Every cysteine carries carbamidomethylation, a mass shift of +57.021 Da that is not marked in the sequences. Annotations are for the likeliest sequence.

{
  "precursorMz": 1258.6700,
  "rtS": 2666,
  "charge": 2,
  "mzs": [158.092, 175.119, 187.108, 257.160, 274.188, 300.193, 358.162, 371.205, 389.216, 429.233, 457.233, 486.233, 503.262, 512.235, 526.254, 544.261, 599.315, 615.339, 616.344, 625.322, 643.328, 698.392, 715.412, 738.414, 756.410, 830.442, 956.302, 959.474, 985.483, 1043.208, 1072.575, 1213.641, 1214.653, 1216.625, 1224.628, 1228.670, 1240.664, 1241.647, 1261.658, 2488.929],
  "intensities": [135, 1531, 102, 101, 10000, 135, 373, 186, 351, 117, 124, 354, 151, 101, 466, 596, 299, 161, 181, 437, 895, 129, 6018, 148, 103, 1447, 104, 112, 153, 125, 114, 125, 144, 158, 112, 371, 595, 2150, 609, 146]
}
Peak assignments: y1 +R = 175.119; y2 +V = 274.188; y3 +D = 389.216; y4 +N = 503.262; y5 +I = 616.344; y6 +V = 715.412; y7 +D = 830.442; y8 +E = 959.474; y9 +I = 1072.575; y2-NH3 = 257.160; y3-H2O = 371.205; y4-NH3 = 486.233; y5-NH3 = 599.315; y6-NH3 = 698.392; y21-NH3++ = 1214.653; a2 = 158.092; int. SV = 187.108; int. SVI = 300.193; int. IED = 358.162; int. SVIE = 429.233; int. VIED = 457.233
Peptide call: ANTNTVPKLYRSVIEDVINDVR
Confidence: highly likely, 90%
Mods: none
Formula: C109H182N32O36
Cleavages seen: 9 of 21
Measured neutral mass: 2515.325 Da

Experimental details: Source species: Homo sapiens. Frag. method: HCD.